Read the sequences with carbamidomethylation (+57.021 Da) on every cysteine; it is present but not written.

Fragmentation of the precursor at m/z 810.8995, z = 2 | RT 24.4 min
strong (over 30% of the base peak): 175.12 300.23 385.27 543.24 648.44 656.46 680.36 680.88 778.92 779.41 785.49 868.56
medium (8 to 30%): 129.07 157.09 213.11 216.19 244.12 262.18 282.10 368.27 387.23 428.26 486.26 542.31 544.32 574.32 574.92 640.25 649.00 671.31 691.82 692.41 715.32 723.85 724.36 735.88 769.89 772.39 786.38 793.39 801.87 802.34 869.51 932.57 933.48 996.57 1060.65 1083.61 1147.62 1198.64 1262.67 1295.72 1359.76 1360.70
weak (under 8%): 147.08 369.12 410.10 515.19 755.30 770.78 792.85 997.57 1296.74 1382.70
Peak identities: a_2 = 147.08 | b_2-H2O = 157.09 | y_1 or b_2 = 175.12 | b_3-H2O = 244.12 | b_3 = 262.18 | y_3-NH3 = 368.27 | y_3 = 385.27 | y_4 = 486.26 | b_6-H2O or y_5 = 543.24 | y_10++ = 574.32 | y_6 = 656.46 | b_7-H2O = 671.31 | y_12++ = 680.36 | y_13++ or b_14++ = 723.85 | y_7 = 785.49 | y_7 iso1 = 786.38 | parent-H2O++ = 801.87 | y_8 = 932.57 | y_8 iso1 = 933.48 | y_9 = 1060.65 | y_10 = 1147.62 | y_11 = 1262.67 | y_12 = 1359.76 | y_12 iso1 = 1360.70
Matches: {"SSSPDSKM[+15.9949]ELGTPLR": "99%"}
PTMs: oxidation on M8
Formula: C66H113N19O26S
Explained intensity: 41%
Bonds covered: 9 of 14
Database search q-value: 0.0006
Organism: Mus musculus

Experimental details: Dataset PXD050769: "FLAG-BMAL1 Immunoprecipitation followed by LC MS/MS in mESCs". Organism(s): Mus musculus. The sample: strain: embryonic stem cells; material: nuclear extract; genotype: FLAG-BMAL1 expressing; treatment: anti-FLAG immunoprecipitation; extract: anti-FLAG pull-down, on-bead tryptic digest. Peptides were generated by digestion with trypsin. The measurements used LTQ Orbitrap as the mass spectrometer and HCD for fragmentation. Fragments were measured at unit resolution, so match them within 0.5 m/z.